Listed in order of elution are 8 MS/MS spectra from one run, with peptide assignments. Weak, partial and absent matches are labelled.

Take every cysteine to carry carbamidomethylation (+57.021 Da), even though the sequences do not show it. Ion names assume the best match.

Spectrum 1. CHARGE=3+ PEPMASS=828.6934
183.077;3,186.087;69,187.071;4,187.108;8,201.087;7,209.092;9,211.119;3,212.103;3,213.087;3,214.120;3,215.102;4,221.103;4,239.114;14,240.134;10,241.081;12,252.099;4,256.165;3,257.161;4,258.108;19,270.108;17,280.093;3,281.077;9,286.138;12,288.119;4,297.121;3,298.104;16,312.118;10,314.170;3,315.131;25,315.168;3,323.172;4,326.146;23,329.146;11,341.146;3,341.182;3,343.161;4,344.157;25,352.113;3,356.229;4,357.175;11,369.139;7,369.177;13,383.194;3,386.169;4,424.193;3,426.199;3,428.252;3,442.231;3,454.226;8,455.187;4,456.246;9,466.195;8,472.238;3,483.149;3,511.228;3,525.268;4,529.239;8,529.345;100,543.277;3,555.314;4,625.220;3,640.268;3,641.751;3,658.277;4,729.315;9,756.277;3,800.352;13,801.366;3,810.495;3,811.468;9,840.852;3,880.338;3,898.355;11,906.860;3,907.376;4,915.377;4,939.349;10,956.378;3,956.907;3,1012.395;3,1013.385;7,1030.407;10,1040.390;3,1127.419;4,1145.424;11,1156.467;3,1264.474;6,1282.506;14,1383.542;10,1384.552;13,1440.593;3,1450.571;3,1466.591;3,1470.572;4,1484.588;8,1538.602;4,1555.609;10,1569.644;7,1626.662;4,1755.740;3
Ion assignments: 344.157 y3, 529.239 y5, 658.277 y6, 729.315 y7, 800.352 y8, 915.377 y9, 1030.407 y10, 1145.424 y11, 1282.506 y12, 641.751 y12 2+, 1383.542 y13, 1484.588 y14, 1555.609 y15, 1626.662 y16, 906.860 y18 2+, 186.087 b2, 315.131 b3, 386.169 b4, 326.146 y3-H2O, 511.228 y5-H2O, 640.268 y6-H2O, 898.355 y9-NH3, 1012.395 y10-H2O, 1013.385 y10-NH3, 1127.419 y11-H2O, 1264.474 y12-H2O, 1466.591 y14-H2O, 1538.602 y15-NH3, 840.852 y17-NH3 2+, 297.121 b3-H2O, 298.104 b3-NH3, 369.139 b4-NH3, 455.187 b5-H2O, 183.077 int EA-H2O, 187.071 int DA, 187.108 int SV, 201.087 int EA, 211.119 int TH-CO, 214.120 int AAA, 215.102 int VD, 221.103 int TH-H2O, 239.114 int TH, 258.108 int QE, 270.108 int EAS-H2O, 286.138 int VDA, 288.119 int EAS, 314.170 int VVD, 315.168 int AAAT, 329.146 int QEA, 357.175 int VDAA, 424.193 int GQHT, 483.149 int HDDD, 1384.552 y13 13C
Best match: GQEASVVDAAATTHDDDAAEGQHTS isolated at M+1, probability 0.99
Theoretical neutral mass: 2482.0480 Da
Taxon: Leishmania mexicana
Residues whose order the peaks leave open: G1-Q2, S5-V7, D8-A9, G21-Q22, H23-S25

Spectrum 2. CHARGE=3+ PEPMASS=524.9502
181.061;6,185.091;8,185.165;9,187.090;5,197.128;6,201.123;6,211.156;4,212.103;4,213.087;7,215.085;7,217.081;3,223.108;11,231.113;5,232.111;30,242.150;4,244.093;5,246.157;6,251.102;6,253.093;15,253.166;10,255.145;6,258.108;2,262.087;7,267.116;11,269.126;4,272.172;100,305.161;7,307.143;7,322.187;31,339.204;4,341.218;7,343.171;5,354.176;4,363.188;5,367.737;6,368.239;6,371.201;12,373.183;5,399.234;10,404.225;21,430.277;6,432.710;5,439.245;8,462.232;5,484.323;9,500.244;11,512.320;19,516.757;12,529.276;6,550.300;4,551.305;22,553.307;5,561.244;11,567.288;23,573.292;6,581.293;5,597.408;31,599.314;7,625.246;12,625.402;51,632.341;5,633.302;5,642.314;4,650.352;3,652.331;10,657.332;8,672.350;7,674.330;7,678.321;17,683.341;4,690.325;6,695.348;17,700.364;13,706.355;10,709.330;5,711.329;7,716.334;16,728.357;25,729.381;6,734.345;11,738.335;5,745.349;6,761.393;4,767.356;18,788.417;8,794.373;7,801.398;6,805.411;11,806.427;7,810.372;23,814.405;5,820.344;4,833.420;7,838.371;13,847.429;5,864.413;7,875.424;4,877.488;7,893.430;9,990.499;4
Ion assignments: 246.157 y2, 404.225 y4, 567.288 y5, 695.348 y6, 810.372 y7, 399.234 b3, 512.320 b4, 625.402 b5, 877.488 b7, 439.245 b7 2+, 678.321 y6-NH3, 253.166 b2-NH3, 484.323 a4, 597.408 a5
Best match: LRELLHDQYGTAR isolated at M+1, probability 0.99
Theoretical neutral mass: 1570.8216 Da
Taxon: Leishmania mexicana
Residues whose order the peaks leave open: L1-E3, G10-T11, A12-R13

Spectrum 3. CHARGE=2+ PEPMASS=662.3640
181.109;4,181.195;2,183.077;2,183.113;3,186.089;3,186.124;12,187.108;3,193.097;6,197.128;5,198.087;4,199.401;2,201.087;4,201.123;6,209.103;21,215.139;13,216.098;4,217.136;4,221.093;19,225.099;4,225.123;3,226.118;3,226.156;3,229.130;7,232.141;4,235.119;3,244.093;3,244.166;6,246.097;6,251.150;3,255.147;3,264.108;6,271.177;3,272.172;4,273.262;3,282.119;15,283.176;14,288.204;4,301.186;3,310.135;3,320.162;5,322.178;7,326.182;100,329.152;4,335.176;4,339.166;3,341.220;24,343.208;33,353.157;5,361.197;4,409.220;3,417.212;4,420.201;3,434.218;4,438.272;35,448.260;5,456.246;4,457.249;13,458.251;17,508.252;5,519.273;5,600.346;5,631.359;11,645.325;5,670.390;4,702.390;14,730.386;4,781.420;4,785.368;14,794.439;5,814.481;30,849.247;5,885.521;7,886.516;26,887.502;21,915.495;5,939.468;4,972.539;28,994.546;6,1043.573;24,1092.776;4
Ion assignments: 232.141 y2, 631.359 y7, 702.390 y8, 886.516 y10, 201.087 b2, 508.252 b5, 183.077 b2-H2O
Best match: EAVHALAGSAALGR isolated at M+1, probability 0.50; or other, probability 0.50

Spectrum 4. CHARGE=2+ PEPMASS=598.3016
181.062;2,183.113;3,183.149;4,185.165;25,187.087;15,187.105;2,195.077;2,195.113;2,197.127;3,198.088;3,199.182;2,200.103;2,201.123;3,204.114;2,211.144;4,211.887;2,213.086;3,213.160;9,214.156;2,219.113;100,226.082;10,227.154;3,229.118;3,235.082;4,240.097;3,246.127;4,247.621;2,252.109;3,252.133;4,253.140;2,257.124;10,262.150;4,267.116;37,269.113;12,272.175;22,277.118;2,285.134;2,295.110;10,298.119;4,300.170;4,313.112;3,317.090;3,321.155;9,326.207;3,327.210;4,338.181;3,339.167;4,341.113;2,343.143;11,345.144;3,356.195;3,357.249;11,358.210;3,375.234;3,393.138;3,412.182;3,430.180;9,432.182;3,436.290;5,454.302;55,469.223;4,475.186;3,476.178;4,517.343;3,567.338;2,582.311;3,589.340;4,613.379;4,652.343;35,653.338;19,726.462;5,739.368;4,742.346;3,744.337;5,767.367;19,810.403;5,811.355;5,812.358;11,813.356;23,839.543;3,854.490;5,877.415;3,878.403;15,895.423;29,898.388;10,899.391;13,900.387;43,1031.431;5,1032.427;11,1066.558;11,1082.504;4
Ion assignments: 262.150 y2, 375.234 y3, 652.343 y6, 767.367 y7, 895.423 y8, 300.170 b2, 358.210 y3-NH3, 877.415 y8-H2O, 878.403 y8-NH3, 272.175 a2
Best match: LWQDGGYLSR isolated at M+1, probability 0.99
Theoretical neutral mass: 1193.5829 Da
Taxon: Leishmania mexicana
Residues whose order the peaks leave open: L1-W2, G5-Y7, S9-R10

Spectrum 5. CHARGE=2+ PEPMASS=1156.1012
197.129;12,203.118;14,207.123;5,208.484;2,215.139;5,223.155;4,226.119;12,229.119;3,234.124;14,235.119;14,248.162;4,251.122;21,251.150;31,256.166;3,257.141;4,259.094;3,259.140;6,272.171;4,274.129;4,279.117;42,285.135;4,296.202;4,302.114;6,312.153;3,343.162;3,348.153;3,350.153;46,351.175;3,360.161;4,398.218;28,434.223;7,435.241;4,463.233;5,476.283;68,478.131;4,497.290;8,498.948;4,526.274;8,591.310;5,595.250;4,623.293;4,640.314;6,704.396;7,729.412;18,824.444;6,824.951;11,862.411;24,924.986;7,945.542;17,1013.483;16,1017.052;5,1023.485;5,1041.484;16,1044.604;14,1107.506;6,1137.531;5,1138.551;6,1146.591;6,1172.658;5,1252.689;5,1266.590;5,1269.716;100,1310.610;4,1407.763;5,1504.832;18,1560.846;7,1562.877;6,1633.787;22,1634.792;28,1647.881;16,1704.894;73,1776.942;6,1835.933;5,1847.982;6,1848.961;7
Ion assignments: 476.283 y4, 591.310 y5, 704.396 y6, 945.542 y8, 1044.604 y9, 1172.658 y10, 1269.716 y11, 1560.846 y14, 1647.881 y15, 824.444 y15 2+, 1776.942 y16, 1847.982 y17, 279.117 b2, 350.153 b3, 463.233 b4, 1041.484 b10, 1266.590 b12, 259.140 y2-NH3, 1252.689 y11-NH3, 1023.485 b10-H2O, 251.122 a2, 435.241 a4, 1013.483 a10, 1146.591 precursor-H2O 2+, 207.123 int PH-CO, 226.119 int PQ, 229.119 int ID, 235.119 int PH, 256.166 int AIA, 824.951 y15 2+ 13C
Best match: FMAIAESGPHPQVQIIDTVTR isolated at M+1, probability 0.99
Theoretical neutral mass: 2309.1838 Da
Taxon: Leishmania mexicana
Residues whose order the peaks leave open: F1-M2, G8-H10, Q14-I15, T18-R21

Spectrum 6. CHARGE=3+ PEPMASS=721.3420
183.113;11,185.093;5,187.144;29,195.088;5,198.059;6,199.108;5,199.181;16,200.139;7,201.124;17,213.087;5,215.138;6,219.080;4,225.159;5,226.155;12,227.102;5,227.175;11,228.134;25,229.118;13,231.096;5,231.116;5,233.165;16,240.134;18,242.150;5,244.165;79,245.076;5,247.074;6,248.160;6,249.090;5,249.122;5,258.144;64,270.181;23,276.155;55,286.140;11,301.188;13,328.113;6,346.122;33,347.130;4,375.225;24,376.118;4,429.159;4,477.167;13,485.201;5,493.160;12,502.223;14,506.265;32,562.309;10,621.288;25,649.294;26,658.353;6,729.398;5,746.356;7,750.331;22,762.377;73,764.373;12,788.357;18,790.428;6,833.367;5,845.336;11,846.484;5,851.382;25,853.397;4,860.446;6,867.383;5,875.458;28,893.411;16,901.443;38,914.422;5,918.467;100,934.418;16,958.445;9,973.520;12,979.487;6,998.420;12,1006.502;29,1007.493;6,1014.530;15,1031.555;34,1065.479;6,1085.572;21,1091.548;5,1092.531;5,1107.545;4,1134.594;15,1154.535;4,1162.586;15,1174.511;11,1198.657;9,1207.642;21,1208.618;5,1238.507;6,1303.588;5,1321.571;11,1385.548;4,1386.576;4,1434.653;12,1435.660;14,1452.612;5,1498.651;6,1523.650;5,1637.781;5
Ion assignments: 276.155 y2, 375.225 y3, 506.265 y4, 621.288 y5, 750.331 y6, 851.382 y7, 998.420 y8, 270.181 b3, 918.467 b8, 1031.555 b9, 1162.586 b10, 893.411 b15 2+, 258.144 y2-H2O, 833.367 y7-H2O, 901.443 b8-NH3, 1014.530 b9-NH3, 934.418 b16-NH3 2+, 1134.594 a10, 328.113 int TED-H2O, 346.122 int TED, 376.118 int EDM, 477.167 int TEDM, 493.160 int M(ox)TED, 502.223 int TRED
Best match: GVLFTREDLMM(ox)TEDMVEK isolated at M+2, probability 0.99
Theoretical neutral mass: 2158.9949 Da
Residues whose order the peaks leave open: G1-L3, F4-D8, E17-K18

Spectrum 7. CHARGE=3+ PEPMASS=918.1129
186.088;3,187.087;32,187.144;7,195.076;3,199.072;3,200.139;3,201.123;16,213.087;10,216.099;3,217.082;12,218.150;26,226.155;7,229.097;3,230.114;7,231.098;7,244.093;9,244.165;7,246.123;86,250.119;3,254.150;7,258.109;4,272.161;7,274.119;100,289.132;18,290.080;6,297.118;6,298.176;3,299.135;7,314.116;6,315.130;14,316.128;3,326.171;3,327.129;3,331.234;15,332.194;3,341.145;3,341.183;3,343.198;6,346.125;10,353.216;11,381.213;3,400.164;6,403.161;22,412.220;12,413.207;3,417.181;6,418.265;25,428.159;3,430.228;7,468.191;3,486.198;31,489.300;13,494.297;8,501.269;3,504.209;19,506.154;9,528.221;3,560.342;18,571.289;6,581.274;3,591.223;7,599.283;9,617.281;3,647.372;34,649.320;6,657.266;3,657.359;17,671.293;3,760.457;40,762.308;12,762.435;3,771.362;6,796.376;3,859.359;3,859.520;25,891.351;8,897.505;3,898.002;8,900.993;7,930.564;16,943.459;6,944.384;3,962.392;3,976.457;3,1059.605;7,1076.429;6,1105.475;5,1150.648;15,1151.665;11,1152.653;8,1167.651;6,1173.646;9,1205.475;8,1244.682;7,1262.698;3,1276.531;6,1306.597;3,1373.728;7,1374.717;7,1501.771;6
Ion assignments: 218.150 y2, 331.234 y3, 418.265 y4, 489.300 y5, 560.342 y6, 647.372 y7, 760.457 y8, 859.520 y9, 930.564 y10, 1059.605 y11, 1173.646 y12, 1244.682 y13, 1373.728 y14, 1501.771 y15, 274.119 b2, 403.161 b3, 504.209 b4, 200.139 y2-H2O, 201.123 y2-NH3, 272.161 y6-NH3 2+, 486.198 b4-H2O, 599.283 b5-H2O, 246.123 a2, 186.088 int AN, 199.072 int SE-H2O, 213.087 int ET-H2O, 216.099 int NE-CO, 217.082 int SE, 230.114 int SAA, 231.098 int ET, 244.093 int NE, 258.109 int QE, 289.132 int CK, 290.080 int EC, 297.118 int EAN-H2O, 315.130 int EAN, 316.128 int WE, 343.198 int LSAA, 346.125 int SEE, 506.154 int SEEC
Best match: SWETISEECKQEANEAVLSAASLAK isolated at M+1, probability 0.99
Theoretical neutral mass: 2750.3069 Da
Taxon: Leishmania mexicana
Residues whose order the peaks leave open: S1-W2, I5-K10, A24-K25

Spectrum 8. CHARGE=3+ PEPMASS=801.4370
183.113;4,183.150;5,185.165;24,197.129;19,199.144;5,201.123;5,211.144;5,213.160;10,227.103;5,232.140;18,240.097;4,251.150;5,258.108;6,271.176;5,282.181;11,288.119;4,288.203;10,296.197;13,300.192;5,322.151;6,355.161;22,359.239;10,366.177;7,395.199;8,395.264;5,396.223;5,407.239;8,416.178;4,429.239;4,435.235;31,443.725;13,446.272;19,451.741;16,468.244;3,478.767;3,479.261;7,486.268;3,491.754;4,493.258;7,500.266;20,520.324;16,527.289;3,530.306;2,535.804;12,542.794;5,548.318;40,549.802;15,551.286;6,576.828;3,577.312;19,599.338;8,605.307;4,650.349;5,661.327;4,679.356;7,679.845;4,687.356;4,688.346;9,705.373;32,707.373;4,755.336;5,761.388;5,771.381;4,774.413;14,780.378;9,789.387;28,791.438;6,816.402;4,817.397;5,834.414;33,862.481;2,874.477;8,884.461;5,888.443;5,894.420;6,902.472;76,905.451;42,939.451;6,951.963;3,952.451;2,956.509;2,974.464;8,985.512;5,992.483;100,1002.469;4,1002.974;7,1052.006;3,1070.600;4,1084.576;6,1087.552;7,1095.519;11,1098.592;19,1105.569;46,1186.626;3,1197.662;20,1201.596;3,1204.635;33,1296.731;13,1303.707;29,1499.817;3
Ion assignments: 288.203 y2, 359.239 y3, 446.272 y4, 577.312 y5, 705.373 y6, 834.414 y7, 905.451 y8, 992.483 y9, 1105.569 y10, 1204.635 y11, 1303.707 y12, 1499.817 y14, 211.144 b2, 435.235 b4, 548.318 b5, 774.413 b7, 902.472 b8, 451.741 b8 2+, 500.266 b9 2+, 1098.592 b10, 549.802 b10 2+, 1197.662 b11, 599.338 b11 2+, 1296.731 b12, 271.176 y2-NH3, 687.356 y6-H2O, 688.346 y6-NH3, 816.402 y7-H2O, 974.464 y9-H2O, 1087.552 y10-H2O, 1186.626 y11-H2O, 530.306 b5-H2O, 884.461 b8-H2O, 491.754 b9-NH3 2+, 183.150 a2, 407.239 a4, 520.324 a5, 874.477 a8, 1070.600 a10, 183.113 int IS-H2O, 185.165 int VI-CO, 197.129 int PV, 199.144 int VV, 201.123 int IS, 213.160 int VI, 227.103 int PE, 240.097 int EQ-H2O, 251.150 int HL, 258.108 int EQ, 282.181 int VIS-H2O, 288.119 int SAE, 296.197 int PVV, 300.192 int VIS, 322.151 int PSH, 355.161 int PEQ, 395.264 int PVVV, 416.178 int SAEQ, 468.244 int LPEQ, 551.286 int PEQPV, 650.349 int PEQPVV, 661.327 int PSHLPE
Best match: LPSHLPEQPVVVISAEQMSALR isolated at M+1, probability 0.99
Theoretical neutral mass: 2400.2835 Da
Taxon: Leishmania mexicana
Residues whose order the peaks leave open: L1-P2, S3-H4, P6-E7, L21-R22

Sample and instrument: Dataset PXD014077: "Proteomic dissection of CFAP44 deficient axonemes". Biological source: Leishmania mexicana MHOM/GT/2001/U1103. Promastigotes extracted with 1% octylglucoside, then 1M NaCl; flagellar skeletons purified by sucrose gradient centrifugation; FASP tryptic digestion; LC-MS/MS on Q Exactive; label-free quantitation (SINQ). The sample: strain: MHOM/GT/2001/U1103 Cas9 T7; material: flagellar skeletons (axonemes) of promastigotes; genotype: parental (Cas9 T7); extract: detergent- and salt-insoluble flagellar skeleton fraction. Enzyme used for proteolysis: trypsin. For these measurements the instrument was Q Exactive and fragmentation was done by HCD.